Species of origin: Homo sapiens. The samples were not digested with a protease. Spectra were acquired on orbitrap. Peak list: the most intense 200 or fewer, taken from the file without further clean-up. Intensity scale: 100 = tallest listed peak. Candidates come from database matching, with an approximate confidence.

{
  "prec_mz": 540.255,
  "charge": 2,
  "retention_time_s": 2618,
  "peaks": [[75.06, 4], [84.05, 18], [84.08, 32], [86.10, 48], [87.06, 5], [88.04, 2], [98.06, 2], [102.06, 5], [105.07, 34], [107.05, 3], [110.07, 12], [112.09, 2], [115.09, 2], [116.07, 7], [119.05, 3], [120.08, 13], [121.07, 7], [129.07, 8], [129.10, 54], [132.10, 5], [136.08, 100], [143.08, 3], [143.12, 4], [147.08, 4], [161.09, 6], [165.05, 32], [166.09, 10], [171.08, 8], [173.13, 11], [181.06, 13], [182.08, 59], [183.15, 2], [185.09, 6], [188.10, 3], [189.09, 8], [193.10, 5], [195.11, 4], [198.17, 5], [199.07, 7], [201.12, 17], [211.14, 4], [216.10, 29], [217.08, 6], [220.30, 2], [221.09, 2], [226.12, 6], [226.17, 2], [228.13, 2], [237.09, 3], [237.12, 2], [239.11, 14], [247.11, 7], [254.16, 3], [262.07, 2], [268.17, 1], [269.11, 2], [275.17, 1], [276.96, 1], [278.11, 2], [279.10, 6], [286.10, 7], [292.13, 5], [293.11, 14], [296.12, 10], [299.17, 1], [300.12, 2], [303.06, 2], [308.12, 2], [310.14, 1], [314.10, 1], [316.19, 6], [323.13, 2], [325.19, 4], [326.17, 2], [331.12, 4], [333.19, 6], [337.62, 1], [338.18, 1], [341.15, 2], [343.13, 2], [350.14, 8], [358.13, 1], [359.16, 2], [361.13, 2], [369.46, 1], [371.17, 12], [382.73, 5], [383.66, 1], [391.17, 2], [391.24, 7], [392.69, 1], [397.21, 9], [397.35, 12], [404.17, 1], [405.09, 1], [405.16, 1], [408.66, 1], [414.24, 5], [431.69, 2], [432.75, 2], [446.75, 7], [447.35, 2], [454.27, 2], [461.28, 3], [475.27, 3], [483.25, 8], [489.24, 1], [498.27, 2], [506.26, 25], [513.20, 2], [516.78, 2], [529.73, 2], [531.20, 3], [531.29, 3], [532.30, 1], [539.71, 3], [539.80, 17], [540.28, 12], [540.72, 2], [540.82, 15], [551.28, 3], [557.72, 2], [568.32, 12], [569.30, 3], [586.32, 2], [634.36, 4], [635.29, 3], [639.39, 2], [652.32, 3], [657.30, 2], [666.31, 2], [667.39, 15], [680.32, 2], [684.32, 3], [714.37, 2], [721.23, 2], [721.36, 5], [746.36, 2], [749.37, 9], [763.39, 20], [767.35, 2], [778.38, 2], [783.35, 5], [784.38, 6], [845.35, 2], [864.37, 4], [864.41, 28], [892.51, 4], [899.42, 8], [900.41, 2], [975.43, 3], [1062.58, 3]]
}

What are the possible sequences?
SQDDKPLNY
P(correct): 0.99

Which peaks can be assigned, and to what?
84.05 = Imm-Q-NH3, 84.08 = Imm-K-NH3, 86.10 = Imm-L/I, 87.06 = Imm-N, 88.04 = Imm-D, 136.08 = Imm-Y, 182.08 = y1, 188.10 = a2, 199.07 = b2-NH3, 216.10 = b2, 278.11 = y2-H2O, 279.10 = y2-NH3, 296.12 = y2, 314.10 = b3-NH3, 325.19 = int(PLN), 331.12 = b3, 454.27 = int(DKPL), 489.24 = y4-NH3, 506.26 = y4, 634.36 = y5, 767.35 = b7-NH3, 784.38 = b7, 864.41 = y7

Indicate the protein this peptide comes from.
NF-kappa-B-activating protein (NKAP, Q8N5F7), residues 301 to 309.

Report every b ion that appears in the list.
b2, b3 and b7.

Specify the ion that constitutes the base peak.
The identity of the m/z 136.08 peak is Imm-Y: the immonium ion of tyrosine.

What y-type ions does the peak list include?
y1, y2, y4, y5 and y7.